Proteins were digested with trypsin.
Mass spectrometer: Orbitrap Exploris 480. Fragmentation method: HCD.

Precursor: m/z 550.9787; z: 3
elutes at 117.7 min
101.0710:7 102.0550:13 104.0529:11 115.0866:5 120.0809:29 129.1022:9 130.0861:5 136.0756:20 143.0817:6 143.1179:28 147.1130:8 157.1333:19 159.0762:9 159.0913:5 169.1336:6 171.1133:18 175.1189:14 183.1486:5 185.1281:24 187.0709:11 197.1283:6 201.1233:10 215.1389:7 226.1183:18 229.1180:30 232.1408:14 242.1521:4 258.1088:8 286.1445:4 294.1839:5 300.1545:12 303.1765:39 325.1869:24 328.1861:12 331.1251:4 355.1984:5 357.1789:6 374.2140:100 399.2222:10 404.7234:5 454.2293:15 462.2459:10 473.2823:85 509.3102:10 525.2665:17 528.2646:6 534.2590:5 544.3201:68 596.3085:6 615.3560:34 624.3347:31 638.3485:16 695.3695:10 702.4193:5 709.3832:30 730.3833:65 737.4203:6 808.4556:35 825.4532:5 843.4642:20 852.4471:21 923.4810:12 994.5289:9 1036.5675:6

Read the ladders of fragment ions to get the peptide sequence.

A neutral mass of 1649.914 Da follows from the precursor at m/z 550.9787 with charge 3+.

Series: y; read from: C-terminus; start: water plus a proton (19.018):
y1 175.1189: +156.1011 = R
y2 232.1408: +57.0219 = G
y3 303.1765: +71.0357 = A
y4 374.2140: +71.0375 = A
y5 473.2823: +99.0683 = V
y6 544.3201: +71.0378 = A
y7 615.3560: +71.0359 = A
y8 730.3833: +115.0273 = D
y9 843.4642: +113.0809 = L/I
Going from the last y ion to the whole peptide (MH+): 807.46 = an open gap

From a start of one proton (1.007), the b ions read from the N-terminal end:
b2 185.1281: +184.1208 = a gap consistent with A + L/I
b 509.3102: +324.1821 = an open gap
b 638.3485: +129.0383 = E
b 709.3832: +71.0347 = A
b 808.4556: +99.0724 = V
b 1036.5675: +228.1119 = a gap consistent with D + L/I, or E + V, or M + P

Sequence with mass gaps: <gap 184.1208><gap 324.1821>EAVLDAAVAAGR. L is written for L/I.

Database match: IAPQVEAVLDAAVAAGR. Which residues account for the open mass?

Gap 184.1208 -> IA (184.121)
Gap 324.1821 -> PQV (324.180)
Peptide mass: 1649.910 Da (calculated).

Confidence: confident
Matched peaks:
y_4: 374.2140
y_5: 473.2823
y_6: 544.3201
y_8: 730.3833
y_3: 303.1765
b_8: 808.4556
y_7: 615.3560
int(PQVEAV): 624.3347
int(VE): 229.1180
b_7: 709.3832
int(AV-CO): 143.1179
b_2: 185.1281
int(PQV): 325.1869
y_9: 843.4642
a_2: 157.1333
int(AV): 171.1133
int(PQ): 226.1183
int(PQVEA): 525.2665
b_6: 638.3485
int(PQVE): 454.2293
y_2: 232.1408
y_1: 175.1189
immonium E: 102.0550
int(VEA): 300.1545
int(VLD): 328.1861
int(DA): 187.0709
b_5: 509.3102
int(VEAV): 399.2222
int(VE-CO): 201.1233
int(DA-CO): 159.0762
int(DAA): 258.1088
immonium Q: 101.0710
int(AA): 143.0817
b_10: 1036.5675
y_8-NH3²⁺: 357.1789
int(AA-CO): 115.0866
y_9-H2O: 825.4532